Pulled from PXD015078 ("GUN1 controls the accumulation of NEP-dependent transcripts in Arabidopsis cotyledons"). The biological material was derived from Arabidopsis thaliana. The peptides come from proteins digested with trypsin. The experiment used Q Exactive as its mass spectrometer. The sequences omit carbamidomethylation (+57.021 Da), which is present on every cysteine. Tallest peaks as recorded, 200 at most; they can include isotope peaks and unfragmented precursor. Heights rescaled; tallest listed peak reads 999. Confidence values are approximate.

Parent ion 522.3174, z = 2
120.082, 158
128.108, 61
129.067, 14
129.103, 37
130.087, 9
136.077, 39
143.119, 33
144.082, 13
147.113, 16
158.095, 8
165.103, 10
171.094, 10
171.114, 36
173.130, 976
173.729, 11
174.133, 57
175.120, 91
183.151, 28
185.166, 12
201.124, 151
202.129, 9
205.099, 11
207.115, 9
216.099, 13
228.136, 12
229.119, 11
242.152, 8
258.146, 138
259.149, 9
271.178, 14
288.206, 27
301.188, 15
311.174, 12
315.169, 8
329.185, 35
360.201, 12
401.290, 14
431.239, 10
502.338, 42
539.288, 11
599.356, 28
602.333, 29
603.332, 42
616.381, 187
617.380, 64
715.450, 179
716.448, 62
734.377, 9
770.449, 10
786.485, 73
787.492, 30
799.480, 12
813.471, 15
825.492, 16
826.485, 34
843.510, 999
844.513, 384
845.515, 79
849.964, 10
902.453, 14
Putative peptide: SIGAVNTILR
Confidence: firm, 99%
Modifications: none
Elemental formula: C45H82N14O14
Mass error: +6.5 ppm
Intensity explained: 86%
Bonds covered: 8 of 9
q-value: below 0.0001
Interpreted peaks: 843.510 = y8, 173.130 = a2, 844.513 = y8 isotope, 616.381 = y5, 715.450 = y6, 201.124 = b2, 258.146 = b3, 175.120 = y1, 845.515 = y8 2nd isotope, 786.485 = y7, 617.380 = y5 isotope, 716.448 = y6 isotope, 174.133 = a2 isotope, 502.338 = y4, 171.114 = internal IG, 329.185 = b4, 826.485 = y8-NH3, 143.119 = internal IG-CO, 787.492 = y7 isotope, 599.356 = y5-NH3, 288.206 = y2, 825.492 = y8-H2O, 301.188 = a4, 401.290 = y3, 271.178 = y2-NH3, 129.067 = internal GA, 216.099 = internal NT, 228.136 = internal GAV, 311.174 = b4-H2O, 202.129 = b2 isotope, 259.149 = b3 isotope, 242.152 = internal IGA, 158.095 = y1-NH3, 315.169 = internal VNT